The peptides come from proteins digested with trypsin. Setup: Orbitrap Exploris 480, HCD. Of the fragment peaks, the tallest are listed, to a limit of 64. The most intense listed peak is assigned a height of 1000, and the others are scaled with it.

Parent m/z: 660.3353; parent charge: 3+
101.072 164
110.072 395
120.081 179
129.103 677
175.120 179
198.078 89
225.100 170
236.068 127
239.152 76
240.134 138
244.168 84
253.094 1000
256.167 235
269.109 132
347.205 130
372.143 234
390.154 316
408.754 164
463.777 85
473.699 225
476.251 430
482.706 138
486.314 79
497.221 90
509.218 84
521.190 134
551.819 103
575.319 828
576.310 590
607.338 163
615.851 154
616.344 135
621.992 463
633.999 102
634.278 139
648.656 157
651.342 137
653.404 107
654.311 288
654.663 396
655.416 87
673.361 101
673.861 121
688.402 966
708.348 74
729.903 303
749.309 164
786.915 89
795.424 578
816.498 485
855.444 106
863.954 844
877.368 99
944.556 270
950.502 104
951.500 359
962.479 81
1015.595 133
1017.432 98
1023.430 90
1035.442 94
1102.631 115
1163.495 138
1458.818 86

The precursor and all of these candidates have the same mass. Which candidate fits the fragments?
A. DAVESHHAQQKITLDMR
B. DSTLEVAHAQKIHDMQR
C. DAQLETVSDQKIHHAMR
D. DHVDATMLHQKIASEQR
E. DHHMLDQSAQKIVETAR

Option E: DHHMLDQSAQKIVETAR.

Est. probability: 99%
Ion assignments: imm Q (101.072), imm H (110.072), y1 (175.120), a2 (225.100), b2 (253.094), internal-HM (269.109), y3 (347.205), b3-18 (372.143), b3 (390.154), y7^2 (408.754), y8-18^2 (463.777), b8-18^2 (473.699), y4 (476.251), b8^2 (482.706), internal-HMLD (497.221), b9-18^2 (509.218), b4 (521.190), y10^2 (551.819), y5 (575.319), y11-17^2 (607.338), y11^2 (615.851), y16^3 (621.992), b5 (634.278), precursor-17^3 (654.663), y12^2 (673.361), y12^2 isotope (673.861), y6 (688.402), y13^2 (729.903), b6 (749.309), y14-17^2 (786.915), y14^2 (795.424), y7 (816.498), y15-17^2 (855.444), y15^2 (863.954), b7 (877.368), y8 (944.556), y9 (1015.595), b9-18 (1017.432), b9 (1035.442), y10 (1102.631), b10 (1163.495)